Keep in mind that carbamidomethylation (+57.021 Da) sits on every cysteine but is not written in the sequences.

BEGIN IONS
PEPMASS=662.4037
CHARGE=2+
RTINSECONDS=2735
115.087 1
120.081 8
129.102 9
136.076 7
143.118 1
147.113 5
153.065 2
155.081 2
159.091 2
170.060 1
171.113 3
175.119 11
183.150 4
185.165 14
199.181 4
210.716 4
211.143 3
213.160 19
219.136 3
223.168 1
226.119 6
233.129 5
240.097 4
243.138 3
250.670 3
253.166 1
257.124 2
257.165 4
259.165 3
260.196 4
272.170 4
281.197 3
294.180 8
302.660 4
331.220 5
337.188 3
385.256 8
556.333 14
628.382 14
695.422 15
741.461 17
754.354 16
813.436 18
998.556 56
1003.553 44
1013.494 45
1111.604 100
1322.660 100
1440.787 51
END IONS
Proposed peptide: VLLEQLKDLPR
Conf.: 0.99
Modified residues: none
Calculated monoisotopic mass: 1322.7922 Da
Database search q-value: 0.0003
Protein match: Clathrin heavy chain (CHLRE_02g101400v5, A0A2K3E2B8)
Residues: 1095-1105
Taxon: Chlamydomonas reinhardtii
Neutral mass: 1322.793 Da
Peak assignments:
998.556	y8
213.160	b2
741.461	y6
628.382	y5
556.333	y9(2+)
185.165	a2
175.119	y1
385.256	y3
272.170	y2

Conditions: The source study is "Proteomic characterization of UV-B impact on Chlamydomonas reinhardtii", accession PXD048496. Sample species: Chlamydomonas reinhardtii. Experimental condition: material: cells, membrane-enriched pellet; treatment: control (UV-B blocked); time: 16 h; medium: High Salt Medium. The protein sample was treated with trypsin for digestion. Spectra were acquired on Q Exactive HF.